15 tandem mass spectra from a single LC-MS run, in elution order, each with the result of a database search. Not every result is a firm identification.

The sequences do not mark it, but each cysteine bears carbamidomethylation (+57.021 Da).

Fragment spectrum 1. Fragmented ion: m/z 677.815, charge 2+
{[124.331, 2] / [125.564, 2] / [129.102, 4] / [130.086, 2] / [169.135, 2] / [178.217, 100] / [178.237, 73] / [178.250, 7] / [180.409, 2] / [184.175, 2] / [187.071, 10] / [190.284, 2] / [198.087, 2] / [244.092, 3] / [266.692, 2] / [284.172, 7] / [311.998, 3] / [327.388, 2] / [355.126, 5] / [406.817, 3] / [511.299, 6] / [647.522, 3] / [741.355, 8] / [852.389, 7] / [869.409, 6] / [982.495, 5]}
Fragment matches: 284.172 y2 +HK; 511.299 y5 +GAV; 741.355 y7 +DD; 869.409 y8 +Q; 982.495 y9 +L; 187.071 b2 +EG; 244.092 b3 +G; 129.102 y1-H2O; 130.086 y1-NH3; 852.389 y8-NH3; 355.126 b4-H2O
Shortlist:
1. EGGELQDDGAVHK, confident, 99%
Chemical formula: C55H87N17O23
Matched intensity: 23%
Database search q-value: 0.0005

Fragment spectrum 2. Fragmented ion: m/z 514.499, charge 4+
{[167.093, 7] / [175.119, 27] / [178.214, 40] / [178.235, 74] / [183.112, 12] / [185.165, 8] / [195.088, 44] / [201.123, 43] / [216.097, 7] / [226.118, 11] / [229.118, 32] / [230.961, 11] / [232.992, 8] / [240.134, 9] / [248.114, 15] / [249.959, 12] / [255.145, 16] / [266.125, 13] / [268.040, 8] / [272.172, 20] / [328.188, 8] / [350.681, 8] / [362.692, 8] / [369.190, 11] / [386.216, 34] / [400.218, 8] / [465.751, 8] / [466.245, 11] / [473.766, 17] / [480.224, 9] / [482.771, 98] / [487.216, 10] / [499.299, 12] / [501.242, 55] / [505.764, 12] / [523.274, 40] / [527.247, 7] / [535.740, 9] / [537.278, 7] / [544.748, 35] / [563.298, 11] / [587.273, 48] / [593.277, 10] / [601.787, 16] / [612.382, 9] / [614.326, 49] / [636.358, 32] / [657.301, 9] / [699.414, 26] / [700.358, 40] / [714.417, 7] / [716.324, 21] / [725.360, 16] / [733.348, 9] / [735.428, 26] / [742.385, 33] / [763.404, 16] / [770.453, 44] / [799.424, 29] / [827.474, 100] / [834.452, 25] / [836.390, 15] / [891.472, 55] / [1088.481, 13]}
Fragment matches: 175.119 y1 +R; 272.172 y2 +P; 386.216 y3 +N; 501.242 y4 +D; 614.326 y5 +L; 742.385 y6 +Q; 487.216 b4; 716.324 b7 +TGA; 480.224 b9 2+ +KD; 1088.481 b10 +E; 544.748 b10 2+; 593.277 b11 2+ +P; 657.301 b12 2+ +Q; 255.145 y2-NH3; 369.190 y3-NH3; 725.360 y6-NH3; 362.692 y6-H2O 2+; 240.134 b2-NH3; 535.740 b10-H2O 2+
Shortlist:
1. KQDDTGAKDEPQQLDNPR, confident, 99%
Chemical formula: C83H135N27O34
Matched intensity: 26%
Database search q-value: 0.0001
Probably mixed in: HGASIAIM[Oxidation]GR, charge 2, m/z 514.77; its peaks: 195.088 b2; 266.125 b3; 466.245 b5; 537.278 b6; 563.298 y5; 834.452 y8; 891.472 y9

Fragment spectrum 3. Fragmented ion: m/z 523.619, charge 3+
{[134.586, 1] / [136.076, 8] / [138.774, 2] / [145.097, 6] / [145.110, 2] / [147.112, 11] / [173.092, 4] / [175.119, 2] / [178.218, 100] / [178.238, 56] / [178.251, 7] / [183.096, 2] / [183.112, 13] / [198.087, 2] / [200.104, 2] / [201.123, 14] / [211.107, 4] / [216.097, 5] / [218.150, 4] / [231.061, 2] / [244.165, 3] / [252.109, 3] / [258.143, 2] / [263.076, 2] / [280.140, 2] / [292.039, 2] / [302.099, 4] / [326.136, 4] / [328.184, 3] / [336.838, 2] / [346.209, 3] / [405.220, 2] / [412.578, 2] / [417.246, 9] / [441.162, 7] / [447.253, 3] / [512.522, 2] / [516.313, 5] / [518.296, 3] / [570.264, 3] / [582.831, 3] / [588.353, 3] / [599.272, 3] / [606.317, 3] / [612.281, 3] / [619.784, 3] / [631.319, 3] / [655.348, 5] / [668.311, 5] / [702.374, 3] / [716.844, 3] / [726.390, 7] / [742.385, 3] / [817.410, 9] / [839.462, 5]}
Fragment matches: 147.112 y1 +K; 447.253 y4 +DGK; 518.296 y5 +A; 655.348 y6 +H; 328.184 y6 2+; 726.390 y7 +A; 839.462 y8 +L; 173.092 b2 +AT; 582.831 y11-NH3 2+; 599.272 b6-H2O; 145.097 a2
Shortlist:
1. ATSQQTLLAHADGKK, probable, 90%
Chemical formula: C66H113N21O23
Matched intensity: 14%
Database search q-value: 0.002

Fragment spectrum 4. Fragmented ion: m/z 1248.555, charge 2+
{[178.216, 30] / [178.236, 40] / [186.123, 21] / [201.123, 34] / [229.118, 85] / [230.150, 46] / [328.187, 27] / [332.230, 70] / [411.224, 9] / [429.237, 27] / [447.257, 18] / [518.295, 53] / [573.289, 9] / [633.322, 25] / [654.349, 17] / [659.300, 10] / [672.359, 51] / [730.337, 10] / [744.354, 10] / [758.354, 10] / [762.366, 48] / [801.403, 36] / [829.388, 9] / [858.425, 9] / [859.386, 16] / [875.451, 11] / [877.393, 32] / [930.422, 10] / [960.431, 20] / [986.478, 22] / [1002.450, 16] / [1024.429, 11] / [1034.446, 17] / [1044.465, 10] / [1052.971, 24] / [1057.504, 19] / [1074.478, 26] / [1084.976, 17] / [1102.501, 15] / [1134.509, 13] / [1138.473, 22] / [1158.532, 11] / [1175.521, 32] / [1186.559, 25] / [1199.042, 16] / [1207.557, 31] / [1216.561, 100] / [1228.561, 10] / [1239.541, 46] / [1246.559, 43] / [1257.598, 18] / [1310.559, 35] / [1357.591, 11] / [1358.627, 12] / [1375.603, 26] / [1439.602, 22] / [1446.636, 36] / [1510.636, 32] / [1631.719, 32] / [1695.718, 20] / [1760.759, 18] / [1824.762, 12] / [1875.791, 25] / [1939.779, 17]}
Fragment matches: 332.230 y3 +GKK; 447.257 y4 +D; 518.295 y5 +A; 633.322 y6 +D; 762.366 y7 +E; 877.393 y8 +D; 1024.429 y9 +M[Oxidation]; 1138.473 y10 +N; 1310.559 y12 +AT; 1439.602 y13 +E; 1510.636 y14 +A; 1695.718 y16 +GQ; 1824.762 y17 +E; 1939.779 y18 +D; 1034.446 y19 2+ +K; 1084.976 y20 2+ +T; 1134.509 y21 2+ +V; 229.118 b2 +VE; 328.187 b3 +V; 429.237 b4 +T; 672.359 b6 +KD; 801.403 b7 +E; 858.425 b8 +G; 986.478 b9 +Q; 1186.559 b11 +AE; 1257.598 b12 +A; 744.354 y7-H2O; 859.386 y8-H2O; 960.431 y9-CH4SO; 1074.478 y10-CH4SO; 1175.521 y11-CH4SO; 1246.559 y12-CH4SO; 1375.603 y13-CH4SO; 1446.636 y14-CH4SO; 1631.719 y16-CH4SO; 1760.759 y17-CH4SO; 1875.791 y18-CH4SO; 1002.450 y19-CH4SO 2+; 1052.971 y20-CH4SO 2+; 1102.501 y21-CH4SO 2+; 411.224 b4-H2O; 654.349 b6-H2O; 201.123 a2; 1216.561 precursor-CH4SO 2+; 186.123 internal-GK; 230.150 internal-TK
Shortlist:
1. VEVTKDEGQAEATNM[Oxidation]DEDADGKK, confident, 99%
Chemical formula: C99H162N28O45S
Matched intensity: 81%
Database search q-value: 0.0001

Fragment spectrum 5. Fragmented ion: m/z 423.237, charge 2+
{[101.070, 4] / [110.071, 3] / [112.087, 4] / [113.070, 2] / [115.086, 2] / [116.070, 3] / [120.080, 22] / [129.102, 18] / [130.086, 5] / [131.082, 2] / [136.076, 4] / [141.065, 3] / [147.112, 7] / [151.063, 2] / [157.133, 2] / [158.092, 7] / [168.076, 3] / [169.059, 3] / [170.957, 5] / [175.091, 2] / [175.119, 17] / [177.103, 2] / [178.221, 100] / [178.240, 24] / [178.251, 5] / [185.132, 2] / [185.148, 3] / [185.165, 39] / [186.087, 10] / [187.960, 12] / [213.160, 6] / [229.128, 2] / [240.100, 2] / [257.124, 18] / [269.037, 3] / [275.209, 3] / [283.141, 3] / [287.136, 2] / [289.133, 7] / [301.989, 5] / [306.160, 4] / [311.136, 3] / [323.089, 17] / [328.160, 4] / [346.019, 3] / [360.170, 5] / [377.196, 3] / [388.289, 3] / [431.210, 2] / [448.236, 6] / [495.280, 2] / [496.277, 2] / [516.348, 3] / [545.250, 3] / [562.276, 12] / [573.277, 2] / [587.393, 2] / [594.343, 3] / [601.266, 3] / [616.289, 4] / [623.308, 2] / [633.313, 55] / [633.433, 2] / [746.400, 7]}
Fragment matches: 175.119 y1 +R; 306.160 y2 +M; 377.196 y3 +A; 448.236 y4 +A; 562.276 y5 +N; 633.313 y6 +A; 746.400 y7 +I; 213.160 b2 +VI; 158.092 y1-NH3; 289.133 y2-NH3; 360.170 y3-NH3; 431.210 y4-NH3; 545.250 y5-NH3; 616.289 y6-NH3; 185.165 a2; 257.124 internal-ANA; 328.160 internal-ANAA; 112.087 imm R-NH3
Shortlist:
1. VIANAAMR, confident, 99%
Chemical formula: C35H64N12O10S
Matched intensity: 39%
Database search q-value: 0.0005

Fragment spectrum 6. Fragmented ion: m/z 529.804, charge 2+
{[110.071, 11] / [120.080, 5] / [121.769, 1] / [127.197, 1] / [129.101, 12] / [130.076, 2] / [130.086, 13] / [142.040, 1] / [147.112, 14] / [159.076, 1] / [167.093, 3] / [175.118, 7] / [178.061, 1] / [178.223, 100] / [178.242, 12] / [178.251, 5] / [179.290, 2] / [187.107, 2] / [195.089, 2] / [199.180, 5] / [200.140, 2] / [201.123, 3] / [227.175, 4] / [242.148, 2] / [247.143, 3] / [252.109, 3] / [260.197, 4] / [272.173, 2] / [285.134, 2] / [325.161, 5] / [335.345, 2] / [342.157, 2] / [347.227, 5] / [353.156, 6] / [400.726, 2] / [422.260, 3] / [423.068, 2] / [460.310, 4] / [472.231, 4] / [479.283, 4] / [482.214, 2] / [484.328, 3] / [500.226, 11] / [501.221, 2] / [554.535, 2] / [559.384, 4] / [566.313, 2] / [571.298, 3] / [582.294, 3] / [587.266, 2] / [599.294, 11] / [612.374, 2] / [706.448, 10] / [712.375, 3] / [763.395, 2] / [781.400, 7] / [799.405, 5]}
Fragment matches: 147.112 y1 +K; 260.197 y2 +I; 347.227 y3 +S; 460.310 y4 +I; 559.384 y5 +V; 706.448 y6 +F; 422.260 y7 2+ +H; 479.283 y9 2+ +GG; 159.076 b2 +TG; 353.156 b4 +GH; 500.226 b5 +F; 599.294 b6 +V; 712.375 b7 +I; 799.405 b8 +S; 129.101 y1-H2O; 130.086 y1-NH3; 482.214 b5-H2O; 781.400 b8-H2O; 325.161 a4; 472.231 a5; 571.298 a6; 252.109 internal-GGH; 342.157 internal-GHF; 110.071 imm H; 120.080 imm F
Shortlist:
1. TGGHFVISIK, confident, 99%
Chemical formula: C49H79N13O13
Matched intensity: 46%
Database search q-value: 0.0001

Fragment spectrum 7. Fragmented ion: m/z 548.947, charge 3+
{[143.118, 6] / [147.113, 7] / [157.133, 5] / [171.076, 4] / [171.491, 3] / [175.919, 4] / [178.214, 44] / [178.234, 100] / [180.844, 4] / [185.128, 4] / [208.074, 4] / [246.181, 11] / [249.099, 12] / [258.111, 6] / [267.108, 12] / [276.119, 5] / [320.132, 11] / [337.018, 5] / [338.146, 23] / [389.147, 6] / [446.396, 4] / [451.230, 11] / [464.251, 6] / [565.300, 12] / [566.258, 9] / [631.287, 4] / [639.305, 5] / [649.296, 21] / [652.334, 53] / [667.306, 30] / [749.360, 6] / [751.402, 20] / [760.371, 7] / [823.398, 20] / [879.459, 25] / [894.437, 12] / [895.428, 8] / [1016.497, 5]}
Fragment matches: 147.113 y1 +K; 246.181 y2 +V; 464.251 y4 +SM; 565.300 y5 +T; 652.334 y6 +S; 751.402 y7 +V; 879.459 y9 +GA; 267.108 b2 +EH; 338.146 b3 +A; 451.230 b4 +L; 566.258 b5 +D; 667.306 b6 +T; 823.398 b8 +VG; 894.437 b9 +A; 249.099 b2-H2O; 320.132 b3-H2O; 649.296 b6-H2O; 157.133 internal-AL-CO; 185.128 internal-AL; 258.111 internal-STS-H2O; 276.119 internal-STS
Shortlist:
1. EHALDTVGAVSTSMVK, confident, 99%
Chemical formula: C69H117N19O25S
Matched intensity: 59%
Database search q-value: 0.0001

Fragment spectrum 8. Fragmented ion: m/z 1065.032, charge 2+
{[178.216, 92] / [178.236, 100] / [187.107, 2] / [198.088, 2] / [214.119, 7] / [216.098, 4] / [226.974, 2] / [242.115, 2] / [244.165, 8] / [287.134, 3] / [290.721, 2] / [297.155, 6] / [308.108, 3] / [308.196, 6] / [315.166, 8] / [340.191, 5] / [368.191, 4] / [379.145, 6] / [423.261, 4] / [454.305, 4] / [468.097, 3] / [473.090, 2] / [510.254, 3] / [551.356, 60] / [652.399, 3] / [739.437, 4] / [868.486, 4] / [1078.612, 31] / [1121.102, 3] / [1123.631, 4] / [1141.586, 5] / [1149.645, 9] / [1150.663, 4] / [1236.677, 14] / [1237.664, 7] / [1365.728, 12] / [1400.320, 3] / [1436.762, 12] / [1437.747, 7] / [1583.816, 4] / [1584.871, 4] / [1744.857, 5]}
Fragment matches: 244.165 y2 +PK; 454.305 y4 +PL; 551.356 y5 +P; 652.399 y6 +T; 739.437 y7 +S; 868.486 y8 +E; 1078.612 y10 +PL; 1149.645 y11 +A; 1236.677 y12 +S; 1365.728 y13 +E; 1436.762 y14 +A; 1583.816 y15 +F; 214.119 b2 +VN; 315.166 b3 +T; 297.155 b3-H2O; 368.191 b4-H2O; 287.134 internal-NTA; 308.196 internal-PPL; 379.145 internal-ACF
Shortlist:
1. VNTACFAESAPLESTPPLPK, confident, 99%
Chemical formula: C94H149N23O31S
Matched intensity: 43%
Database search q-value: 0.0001

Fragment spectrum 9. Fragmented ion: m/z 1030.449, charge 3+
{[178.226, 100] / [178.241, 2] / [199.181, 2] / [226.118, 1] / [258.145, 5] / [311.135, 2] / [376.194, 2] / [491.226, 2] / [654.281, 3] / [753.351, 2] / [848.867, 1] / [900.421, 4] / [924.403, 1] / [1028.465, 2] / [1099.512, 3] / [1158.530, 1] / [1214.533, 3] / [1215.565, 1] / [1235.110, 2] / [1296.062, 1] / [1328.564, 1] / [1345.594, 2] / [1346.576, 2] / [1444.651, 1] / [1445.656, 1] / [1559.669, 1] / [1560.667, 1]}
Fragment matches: 376.194 y3 +NSR; 491.226 y4 +D; 654.281 y5 +Y; 753.351 y6 +V; 900.421 y7 +F; 1028.465 y8 +Q; 1099.512 y9 +A; 1214.533 y10 +D; 1345.594 y11 +M; 1444.651 y12 +V; 1559.669 y13 +D; 848.867 y14 2+ +H; 258.145 b3 +SGI; 1328.564 y11-NH3; 1445.656 y12 isotope; 1560.667 y13 isotope
Shortlist:
1. SGILGENNNM[Oxidation]VTM[Oxidation]HDVMDAQFVYDNSR, confident, 99%
Chemical formula: C127H197N37O47S3
Matched intensity: 23%
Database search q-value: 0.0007

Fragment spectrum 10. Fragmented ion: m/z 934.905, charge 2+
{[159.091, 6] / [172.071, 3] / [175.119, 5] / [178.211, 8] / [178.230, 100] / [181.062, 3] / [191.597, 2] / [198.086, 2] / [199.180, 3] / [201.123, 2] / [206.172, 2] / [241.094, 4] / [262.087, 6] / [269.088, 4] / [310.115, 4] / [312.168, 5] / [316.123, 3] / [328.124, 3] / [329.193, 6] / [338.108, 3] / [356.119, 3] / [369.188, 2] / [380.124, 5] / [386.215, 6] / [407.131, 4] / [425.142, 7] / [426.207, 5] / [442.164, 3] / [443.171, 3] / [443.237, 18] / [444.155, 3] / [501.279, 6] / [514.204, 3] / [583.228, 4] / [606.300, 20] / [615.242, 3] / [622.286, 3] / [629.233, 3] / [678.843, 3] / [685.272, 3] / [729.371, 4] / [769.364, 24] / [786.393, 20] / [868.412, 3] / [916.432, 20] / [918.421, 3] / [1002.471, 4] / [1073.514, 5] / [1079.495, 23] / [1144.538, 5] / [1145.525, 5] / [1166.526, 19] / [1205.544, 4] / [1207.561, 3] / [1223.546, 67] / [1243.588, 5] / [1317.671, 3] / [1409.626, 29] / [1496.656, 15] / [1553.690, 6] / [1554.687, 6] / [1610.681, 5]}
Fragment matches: 175.119 y1 +R; 329.193 y3 +PG; 386.215 y4 +G; 443.237 y5 +G; 606.300 y6 +Y; 769.364 y7 +Y; 916.432 y8 +F; 1079.495 y9 +Y; 1166.526 y10 +S; 1223.546 y11 +G; 1409.626 y12 +W; 1496.656 y13 +S; 1553.690 y14 +G; 316.123 b4; 312.168 y3-NH3; 369.188 y4-NH3; 426.207 y5-NH3; 1205.544 y11-H2O; 241.094 b3-H2O; 356.119 b5-NH3; 442.164 b6-H2O; 629.233 b7-NH3; 685.272 b8-H2O; 172.071 internal-GN; 159.091 imm W; 1554.687 y14 isotope
Shortlist:
1. SGNGGSWGSYFYYGGPGR, confident, 99%
Chemical formula: C85H109N23O26
Matched intensity: 55%
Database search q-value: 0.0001

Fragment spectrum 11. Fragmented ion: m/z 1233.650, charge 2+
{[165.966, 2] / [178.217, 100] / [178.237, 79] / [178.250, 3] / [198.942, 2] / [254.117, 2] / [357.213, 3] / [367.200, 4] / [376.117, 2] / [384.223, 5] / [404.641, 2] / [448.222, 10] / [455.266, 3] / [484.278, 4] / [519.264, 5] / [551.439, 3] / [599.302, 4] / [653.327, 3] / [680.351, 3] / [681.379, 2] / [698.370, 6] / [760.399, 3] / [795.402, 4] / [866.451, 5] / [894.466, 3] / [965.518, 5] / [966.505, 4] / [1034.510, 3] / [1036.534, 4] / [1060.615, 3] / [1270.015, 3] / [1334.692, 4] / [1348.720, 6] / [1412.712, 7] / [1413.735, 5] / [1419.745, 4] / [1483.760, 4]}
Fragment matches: 448.222 y4; 519.264 y5 +A; 760.399 y8 +AAV; 1412.712 y15; 1483.760 y16 +A; 698.370 b7; 384.223 y4-CH4SO; 1348.720 y15-CH4SO; 680.351 b7-H2O; 866.451 b9-H2O; 965.518 b10-H2O
Shortlist:
1. VVDPSSIVSVAPVGGENVAAVAPGM[Oxidation]K, possible, 60%

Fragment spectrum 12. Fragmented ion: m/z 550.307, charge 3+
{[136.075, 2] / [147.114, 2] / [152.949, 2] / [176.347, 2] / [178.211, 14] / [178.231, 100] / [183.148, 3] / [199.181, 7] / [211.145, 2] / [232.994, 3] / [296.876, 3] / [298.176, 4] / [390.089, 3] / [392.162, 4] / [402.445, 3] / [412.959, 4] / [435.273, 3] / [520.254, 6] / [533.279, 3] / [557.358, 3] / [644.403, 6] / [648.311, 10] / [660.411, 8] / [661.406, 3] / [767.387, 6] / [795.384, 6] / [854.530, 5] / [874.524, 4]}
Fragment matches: 147.114 y1 +K; 557.358 y5; 644.403 y6 +S; 854.530 y8 +PL; 520.254 b4; 648.311 b5 +Q; 795.384 b6 +F; 767.387 a6
Shortlist:
1. TRFDQFPLSPLSLK, probable, 90%
Chemical formula: C77H121N19O21
Matched intensity: 20%
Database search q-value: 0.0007

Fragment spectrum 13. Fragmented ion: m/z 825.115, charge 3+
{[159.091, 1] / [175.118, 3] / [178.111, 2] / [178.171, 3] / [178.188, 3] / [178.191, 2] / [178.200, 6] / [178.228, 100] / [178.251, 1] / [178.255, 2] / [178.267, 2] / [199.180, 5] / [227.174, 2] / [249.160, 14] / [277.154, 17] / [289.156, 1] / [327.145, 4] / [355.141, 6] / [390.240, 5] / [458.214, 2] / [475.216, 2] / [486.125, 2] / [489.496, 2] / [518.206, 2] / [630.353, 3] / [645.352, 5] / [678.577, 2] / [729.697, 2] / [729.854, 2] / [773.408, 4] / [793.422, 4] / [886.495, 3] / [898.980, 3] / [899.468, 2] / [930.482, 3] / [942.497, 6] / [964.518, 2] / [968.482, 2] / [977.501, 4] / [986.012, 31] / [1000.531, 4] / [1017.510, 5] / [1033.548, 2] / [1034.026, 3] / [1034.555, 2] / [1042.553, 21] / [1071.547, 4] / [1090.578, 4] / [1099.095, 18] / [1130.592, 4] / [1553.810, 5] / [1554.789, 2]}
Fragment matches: 175.118 y1 +R; 645.352 y5; 773.408 y6 +Q; 886.495 y7 +L; 1000.531 y8 +N; 1553.810 y14; 898.980 y16 2+ +SR; 942.497 y17 2+ +S; 986.012 y18 2+ +S; 1042.553 y19 2+ +I; 1099.095 y20 2+ +L; 277.154 b2 +YL; 390.240 b3 +L; 458.214 y3-NH3; 977.501 y18-NH3 2+; 1033.548 y19-H2O 2+; 1090.578 y20-NH3 2+; 249.160 a2; 199.180 internal-LL-CO; 227.174 internal-LL; 159.091 imm W
Shortlist:
1. YLLISSSRPGTQVANLQGIWNR, confident, 99%
Chemical formula: C110H177N33O32
Matched intensity: 47%
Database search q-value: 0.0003

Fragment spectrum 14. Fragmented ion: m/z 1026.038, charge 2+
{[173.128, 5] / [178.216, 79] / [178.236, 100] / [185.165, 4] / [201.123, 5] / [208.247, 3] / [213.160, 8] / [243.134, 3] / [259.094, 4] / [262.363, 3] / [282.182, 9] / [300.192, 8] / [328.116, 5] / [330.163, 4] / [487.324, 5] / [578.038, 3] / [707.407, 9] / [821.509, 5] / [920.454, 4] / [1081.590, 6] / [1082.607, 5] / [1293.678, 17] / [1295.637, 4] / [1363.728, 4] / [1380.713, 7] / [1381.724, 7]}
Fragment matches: 487.324 y4; 707.407 y6 +GY; 1081.590 y10; 1293.678 y12 +PD; 1380.713 y13 +S; 213.160 b2 +LV; 300.192 b3 +S; 282.182 b3-H2O; 185.165 a2; 330.163 internal-SIE; 1381.724 y13 isotope
Shortlist:
1. LVSIEESPDGGFIGYLQVK, probable, 90%
Chemical formula: C94H147N21O30
Matched intensity: 26%
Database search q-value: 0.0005

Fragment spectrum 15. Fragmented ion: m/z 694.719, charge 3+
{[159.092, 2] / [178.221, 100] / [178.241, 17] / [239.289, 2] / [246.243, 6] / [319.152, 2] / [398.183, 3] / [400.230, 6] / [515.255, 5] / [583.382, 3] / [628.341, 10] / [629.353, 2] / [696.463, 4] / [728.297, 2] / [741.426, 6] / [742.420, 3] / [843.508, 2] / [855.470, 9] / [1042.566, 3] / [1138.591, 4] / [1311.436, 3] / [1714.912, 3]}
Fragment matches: 400.230 y3 +QPR; 515.255 y4 +D; 628.341 y5 +I; 741.426 y6 +I; 855.470 y7 +N; 1138.591 y9 +PW; 583.382 b5; 696.463 b6 +L; 843.508 b7 +M[Oxidation]; 398.183 internal-PWN; 159.092 imm W
Shortlist:
1. KVIEILM[Oxidation]TPWNIIDQPR, confident, 99%
Chemical formula: C95H156N24O26S
Matched intensity: 27%
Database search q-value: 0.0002

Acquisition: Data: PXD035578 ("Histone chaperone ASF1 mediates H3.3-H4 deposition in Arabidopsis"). Sample organism: Arabidopsis thaliana. The study asks whether the Arabidopsis histone chaperone ASF1 works with the HIRA (H3.3) or CAF-1 (H3.1) deposition pathway. Immunoprecipitation-mass spectrometry of tagged ASF1A and ASF1B from inflorescences identified interacting proteins, alongside genetic, chromatin and transcriptomic analyses of asf1 mutants. The sample: strain: Col-0; method: IP-MS, 140 min gradient, Orbitrap. Proteolytic enzyme: trypsin. Spectra were acquired by HCD fragmentation.